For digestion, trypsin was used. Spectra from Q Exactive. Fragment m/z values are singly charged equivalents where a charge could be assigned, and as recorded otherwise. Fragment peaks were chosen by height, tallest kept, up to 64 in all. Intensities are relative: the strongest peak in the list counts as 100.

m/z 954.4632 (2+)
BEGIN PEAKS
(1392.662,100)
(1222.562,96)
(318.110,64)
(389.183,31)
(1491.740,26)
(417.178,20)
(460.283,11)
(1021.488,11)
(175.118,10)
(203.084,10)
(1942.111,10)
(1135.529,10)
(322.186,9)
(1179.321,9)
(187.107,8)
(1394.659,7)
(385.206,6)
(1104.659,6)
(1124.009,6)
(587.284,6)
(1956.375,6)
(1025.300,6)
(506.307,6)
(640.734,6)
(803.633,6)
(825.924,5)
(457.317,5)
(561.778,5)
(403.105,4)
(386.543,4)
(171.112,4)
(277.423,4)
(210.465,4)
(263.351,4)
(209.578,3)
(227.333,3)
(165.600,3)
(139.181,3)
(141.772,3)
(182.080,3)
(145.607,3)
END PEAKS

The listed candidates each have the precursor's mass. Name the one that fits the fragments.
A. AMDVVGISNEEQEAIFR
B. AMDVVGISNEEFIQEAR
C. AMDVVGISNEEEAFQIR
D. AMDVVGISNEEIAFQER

Answer: A

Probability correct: 99%
Peak assignments:
171.112: int GI
175.118: y1
203.084: b2
318.110: b3
322.186: y2
389.183: a4
417.178: b4
506.307: y4
1021.488: y8
1135.529: y9
1222.562: y10
1392.662: y12
1491.740: y13